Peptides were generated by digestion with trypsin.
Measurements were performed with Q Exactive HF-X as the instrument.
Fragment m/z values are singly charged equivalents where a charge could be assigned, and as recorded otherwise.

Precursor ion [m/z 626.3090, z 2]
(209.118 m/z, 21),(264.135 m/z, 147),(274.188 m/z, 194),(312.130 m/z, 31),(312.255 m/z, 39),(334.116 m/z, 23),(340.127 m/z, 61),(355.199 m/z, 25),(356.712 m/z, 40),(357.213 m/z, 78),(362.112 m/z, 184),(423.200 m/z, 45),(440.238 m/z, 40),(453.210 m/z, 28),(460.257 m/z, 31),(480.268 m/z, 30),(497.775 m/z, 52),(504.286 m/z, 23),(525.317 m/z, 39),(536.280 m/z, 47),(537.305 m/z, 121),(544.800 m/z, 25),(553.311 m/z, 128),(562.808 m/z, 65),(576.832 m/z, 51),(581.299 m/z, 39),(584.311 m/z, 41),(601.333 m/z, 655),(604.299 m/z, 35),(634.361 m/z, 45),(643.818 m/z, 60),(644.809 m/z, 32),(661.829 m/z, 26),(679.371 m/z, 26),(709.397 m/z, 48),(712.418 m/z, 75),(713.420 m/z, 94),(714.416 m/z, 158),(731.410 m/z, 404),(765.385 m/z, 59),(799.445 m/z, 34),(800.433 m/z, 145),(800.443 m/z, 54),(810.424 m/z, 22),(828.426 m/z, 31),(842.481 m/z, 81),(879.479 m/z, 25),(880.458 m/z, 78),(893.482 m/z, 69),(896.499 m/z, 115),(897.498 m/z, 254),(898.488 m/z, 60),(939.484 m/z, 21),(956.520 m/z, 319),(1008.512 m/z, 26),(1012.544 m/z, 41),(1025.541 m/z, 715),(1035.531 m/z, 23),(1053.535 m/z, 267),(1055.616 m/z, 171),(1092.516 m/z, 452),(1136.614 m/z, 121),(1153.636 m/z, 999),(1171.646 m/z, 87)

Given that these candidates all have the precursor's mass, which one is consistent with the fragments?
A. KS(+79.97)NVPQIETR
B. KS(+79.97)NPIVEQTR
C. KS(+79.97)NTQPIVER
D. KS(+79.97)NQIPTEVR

It's D: KS(+79.97)NQIPTEVR. Per candidate, the matched b and y ions number 2 for A, 2 for B, 2 for C and 6 for D.

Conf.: 99%
Annotated peaks: {"y9-H3PO4": 1025.541, "y5": 601.333, "y8": 956.520, "y2": 274.188, "y6": 714.416, "b5-H3PO4": 553.311, "y7": 842.481, "b8-H3PO4": 880.458, "y5-NH3": 584.311, "y4": 504.286, "y8-NH3": 939.484}